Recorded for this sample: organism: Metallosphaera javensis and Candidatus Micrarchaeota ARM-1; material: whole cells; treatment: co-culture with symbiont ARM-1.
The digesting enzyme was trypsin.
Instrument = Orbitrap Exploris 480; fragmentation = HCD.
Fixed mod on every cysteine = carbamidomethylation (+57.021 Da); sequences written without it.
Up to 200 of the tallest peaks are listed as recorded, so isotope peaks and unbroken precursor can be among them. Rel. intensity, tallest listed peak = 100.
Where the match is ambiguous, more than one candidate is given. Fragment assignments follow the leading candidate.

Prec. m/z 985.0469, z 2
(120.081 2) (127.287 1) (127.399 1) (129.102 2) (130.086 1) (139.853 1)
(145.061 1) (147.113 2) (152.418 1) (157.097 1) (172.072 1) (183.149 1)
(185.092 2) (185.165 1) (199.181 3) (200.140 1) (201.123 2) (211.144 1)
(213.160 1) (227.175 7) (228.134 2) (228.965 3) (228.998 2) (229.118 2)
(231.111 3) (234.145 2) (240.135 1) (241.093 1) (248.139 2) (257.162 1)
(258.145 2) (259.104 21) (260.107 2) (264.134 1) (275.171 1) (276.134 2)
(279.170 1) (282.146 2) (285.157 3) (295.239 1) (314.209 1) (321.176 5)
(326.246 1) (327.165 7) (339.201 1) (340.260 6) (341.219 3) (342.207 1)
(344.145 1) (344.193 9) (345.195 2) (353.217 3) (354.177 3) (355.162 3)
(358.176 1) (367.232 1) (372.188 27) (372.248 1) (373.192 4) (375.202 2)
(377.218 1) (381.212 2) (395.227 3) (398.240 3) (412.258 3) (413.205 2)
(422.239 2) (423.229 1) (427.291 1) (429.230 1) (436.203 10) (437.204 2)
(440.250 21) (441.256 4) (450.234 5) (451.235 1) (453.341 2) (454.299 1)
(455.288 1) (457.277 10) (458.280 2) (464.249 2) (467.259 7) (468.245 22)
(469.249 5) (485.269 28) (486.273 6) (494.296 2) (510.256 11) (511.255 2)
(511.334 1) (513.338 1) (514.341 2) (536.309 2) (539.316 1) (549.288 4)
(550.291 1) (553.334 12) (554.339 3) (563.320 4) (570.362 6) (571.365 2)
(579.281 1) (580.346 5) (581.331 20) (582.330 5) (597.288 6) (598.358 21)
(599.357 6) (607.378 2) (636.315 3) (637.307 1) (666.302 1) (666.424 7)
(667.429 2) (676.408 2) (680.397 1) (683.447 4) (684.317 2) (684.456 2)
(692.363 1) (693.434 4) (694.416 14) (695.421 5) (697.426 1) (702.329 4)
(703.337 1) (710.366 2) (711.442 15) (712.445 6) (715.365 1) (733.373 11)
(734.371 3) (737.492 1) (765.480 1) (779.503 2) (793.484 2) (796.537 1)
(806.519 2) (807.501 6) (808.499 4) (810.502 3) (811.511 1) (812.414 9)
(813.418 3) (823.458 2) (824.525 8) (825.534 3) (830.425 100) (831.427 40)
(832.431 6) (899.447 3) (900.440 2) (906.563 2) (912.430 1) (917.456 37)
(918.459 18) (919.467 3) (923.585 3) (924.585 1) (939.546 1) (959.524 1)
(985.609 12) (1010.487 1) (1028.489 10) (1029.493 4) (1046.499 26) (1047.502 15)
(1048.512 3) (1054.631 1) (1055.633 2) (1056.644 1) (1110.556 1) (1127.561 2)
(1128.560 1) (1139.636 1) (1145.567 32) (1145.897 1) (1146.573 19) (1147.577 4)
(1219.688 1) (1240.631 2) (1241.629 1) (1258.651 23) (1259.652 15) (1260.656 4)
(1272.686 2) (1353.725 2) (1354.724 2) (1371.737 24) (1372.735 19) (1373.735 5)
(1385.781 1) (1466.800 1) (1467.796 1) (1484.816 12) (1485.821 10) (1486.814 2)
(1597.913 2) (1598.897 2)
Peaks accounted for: y(1) (147.113), y(2) (234.145), y(3) (321.176), y(4) (436.203), y(5) (549.288), y(6) (636.315), y(7) (733.373), y(8) (830.425), y(9) (917.456), y(10) (1046.499), y(11) (1145.567), y(12) (1258.651), y(13) (1371.737), y(14) (1484.816), y(15) (1597.913), b(2) (145.061), b(3) (259.104), b(4) (372.188), b(5) (485.269), b(6) (598.358), b(7) (711.442), b(8) (824.525), b(9) (923.585), y(1)-H2O (129.102), y(1)-NH3 (130.086), y(7)-H2O (715.365), y(8)-H2O (812.414), y(9)-H2O (899.447), y(10)-H2O (1028.489), y(11)-H2O (1127.561), y(12)-H2O (1240.631), y(13)-H2O (1353.725), y(14)-H2O (1466.800), b(3)-H2O (241.093), b(4)-H2O (354.177), b(4)-NH3 (355.162), b(5)-H2O (467.259), b(5)-NH3 (468.245), b(6)-H2O (580.346), b(6)-NH3 (581.331), b(7)-H2O (693.434), b(7)-NH3 (694.416), b(8)-H2O (806.519), b(8)-NH3 (807.501), b(9)-NH3 (906.563), b(12)-NH3 (1219.688), a(3) (231.111), a(4) (344.193), a(5) (457.277), a(6) (570.362), a(7) (683.447), int(SP-CO) (157.097), int(GN) (172.072), int(SP) (185.092), int(LV-CO) (185.165), int(LL-CO) (199.181), int(NL-CO) (200.140), int(SI) (201.123), int(LV) (213.160), int(LL) (227.175), int(NL) (228.134), int(VE) (229.118), int(SPP-H2O) (264.134), int(SPP) (282.146), int(GNL) (285.157), int(LLV) (326.246), int(LLI) (340.260), int(NLL) (341.219), int(PPSI) (395.227), int(GNLL) (398.240), int(VESP) (413.205), int(LLIL) (453.341), int(NLLI) (454.299), int(LLVE) (455.288), int(PPSID) (510.256), int(PPSIDS) (597.288), b(3) iso1 (260.107), a(4) iso1 (345.195), b(4) iso1 (373.192), y(4) iso1 (437.204), a(5) iso1 (458.280), b(5)-NH3 iso1 (469.249), b(5) iso1 (486.273), int(PPSID) iso1 (511.255), y(5) iso1 (550.291), a(6) iso1 (571.365), b(6)-NH3 iso1 (582.330), b(6) iso1 (599.357), a(7) iso1 (684.456), b(7)-NH3 iso1 (695.421), b(7) iso1 (712.445), y(7) iso1 (734.371), b(8)-NH3 iso1 (808.499), y(8)-H2O iso1 (813.418), b(8) iso1 (825.534), y(8) iso1 (831.427), y(8) iso2 (832.431), y(9) iso1 (918.459), y(9) iso2 (919.467), b(9) iso1 (924.585), y(10)-H2O iso1 (1029.493), y(10) iso1 (1047.502), y(10) iso2 (1048.512), y(11)-H2O iso1 (1128.560), y(11) iso1 (1146.573), y(11) iso2 (1147.577), y(12)-H2O iso1 (1241.629), y(12) iso1 (1259.652), y(12) iso2 (1260.656), y(13)-H2O iso1 (1354.724), y(13) iso1 (1372.735), y(13) iso2 (1373.735), y(14)-H2O iso1 (1467.796), y(14) iso1 (1485.821), y(14) iso2 (1486.814)
Shortlist:
  SGNLLILLVESPPSIDSSK, probability 99%
Mods: none
Elemental formula: C87H149N21O30
Share of listed intensity explained: 82%
Measured neutral mass: 1968.079 Da
Residues whose order the peaks leave open: S1-G2